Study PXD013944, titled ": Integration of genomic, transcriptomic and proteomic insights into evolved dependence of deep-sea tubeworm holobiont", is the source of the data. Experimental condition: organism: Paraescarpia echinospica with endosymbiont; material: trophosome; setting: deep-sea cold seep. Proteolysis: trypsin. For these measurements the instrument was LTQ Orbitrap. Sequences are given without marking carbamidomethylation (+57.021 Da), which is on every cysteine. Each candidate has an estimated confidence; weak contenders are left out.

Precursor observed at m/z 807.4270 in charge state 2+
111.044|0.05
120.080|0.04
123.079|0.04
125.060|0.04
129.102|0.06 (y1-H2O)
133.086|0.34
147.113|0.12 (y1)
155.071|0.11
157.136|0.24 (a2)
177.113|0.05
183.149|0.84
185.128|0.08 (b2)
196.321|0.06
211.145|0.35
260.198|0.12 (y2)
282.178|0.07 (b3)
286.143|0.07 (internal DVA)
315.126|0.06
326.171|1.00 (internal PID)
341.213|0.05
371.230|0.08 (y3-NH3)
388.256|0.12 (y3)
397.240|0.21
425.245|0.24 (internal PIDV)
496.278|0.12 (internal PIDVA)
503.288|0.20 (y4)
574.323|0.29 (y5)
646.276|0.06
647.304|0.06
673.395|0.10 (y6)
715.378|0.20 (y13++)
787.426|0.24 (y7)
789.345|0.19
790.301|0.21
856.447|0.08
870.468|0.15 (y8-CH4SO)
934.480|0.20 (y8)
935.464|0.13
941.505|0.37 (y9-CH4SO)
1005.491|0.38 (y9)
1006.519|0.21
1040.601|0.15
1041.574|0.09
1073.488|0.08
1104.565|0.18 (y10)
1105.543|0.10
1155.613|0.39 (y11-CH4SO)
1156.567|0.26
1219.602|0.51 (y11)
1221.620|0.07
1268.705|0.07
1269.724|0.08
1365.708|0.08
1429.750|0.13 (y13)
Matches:
1) AIPIDVAM(+15.99)NVADQLK - strong, 90%
PTMs: oxidation on M8
Calculated mass: 1612.8494 Da
Error: -6.2 ppm
Explained intensity: 57%
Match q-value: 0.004
Measured neutral mass: 1612.839 Da
Residues whose order the peaks leave open: A1-I2